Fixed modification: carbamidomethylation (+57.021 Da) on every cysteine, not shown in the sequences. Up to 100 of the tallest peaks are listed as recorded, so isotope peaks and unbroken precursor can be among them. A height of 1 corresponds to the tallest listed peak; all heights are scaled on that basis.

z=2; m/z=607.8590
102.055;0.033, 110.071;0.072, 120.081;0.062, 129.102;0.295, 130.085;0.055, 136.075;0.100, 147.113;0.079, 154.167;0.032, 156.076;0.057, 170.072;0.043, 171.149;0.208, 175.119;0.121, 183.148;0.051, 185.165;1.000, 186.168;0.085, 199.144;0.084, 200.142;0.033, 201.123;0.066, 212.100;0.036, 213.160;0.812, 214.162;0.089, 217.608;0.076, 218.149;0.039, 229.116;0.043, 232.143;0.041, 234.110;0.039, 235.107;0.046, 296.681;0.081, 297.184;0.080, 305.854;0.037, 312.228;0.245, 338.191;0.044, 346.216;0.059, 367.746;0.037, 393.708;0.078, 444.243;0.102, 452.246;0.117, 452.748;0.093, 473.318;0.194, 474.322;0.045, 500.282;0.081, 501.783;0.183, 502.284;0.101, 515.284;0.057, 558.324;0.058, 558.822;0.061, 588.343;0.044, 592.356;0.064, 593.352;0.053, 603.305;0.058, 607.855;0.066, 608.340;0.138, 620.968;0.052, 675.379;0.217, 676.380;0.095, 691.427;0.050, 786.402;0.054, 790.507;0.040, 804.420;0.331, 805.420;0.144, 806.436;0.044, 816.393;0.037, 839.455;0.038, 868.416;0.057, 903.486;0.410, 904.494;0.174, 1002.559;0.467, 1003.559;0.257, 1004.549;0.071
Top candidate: VIVVESDKIGR (prob. 99%)
Modifications: none; Formula: C53H95N15O17; Monoisotopic mass: 1213.7030 Da; Bond coverage: 9 of 10; Protein match: Uncharacterized protein (H312_01885, A0A059F0T1); Order taken from the database: K8-I9
Peak assignments: 102.055 [E immonium]; 171.149 [int. VV-CO]; 175.119 [y1]; 185.165 [a2]; 186.168 [a2 iso1]; 199.144 [int. VV]; 201.123 [int. VE-CO]; 213.160 [b2]; 214.162 [b2 iso1]; 229.116 [int. VE]; 232.143 [y2]; 312.228 [b3]; 338.191 [y6^2+]; 393.708 [y7-H2O^2+]; 444.243 [int. SDKI]; 452.246 [y8^2+]; 452.748 [y8^2+ iso1]; 473.318 [y4]; 474.322 [y4 iso1]; 501.783 [y9^2+]; 502.284 [y9^2+ iso1]; 558.324 [y10^2+]; 558.822 [y10^2+ iso1]; 588.343 [y5]; 607.855 [p^2+]; 675.379 [y6]; 676.380 [y6 iso1]; 786.402 [y7-H2O]; 804.420 [y7]; 805.420 [y7 iso1]; 903.486 [y8]; 904.494 [y8 iso1]; 1002.559 [y9]; 1003.559 [y9 iso1]

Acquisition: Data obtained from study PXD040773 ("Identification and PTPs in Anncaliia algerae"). Sample: Anncaliia algerae. Conditions of this sample: material: purified polar tubes from germinated spores; extract: 2.5% SDS extract. The digestion used trypsin. Spectra were recorded on Q Exactive HF using HCD fragmentation.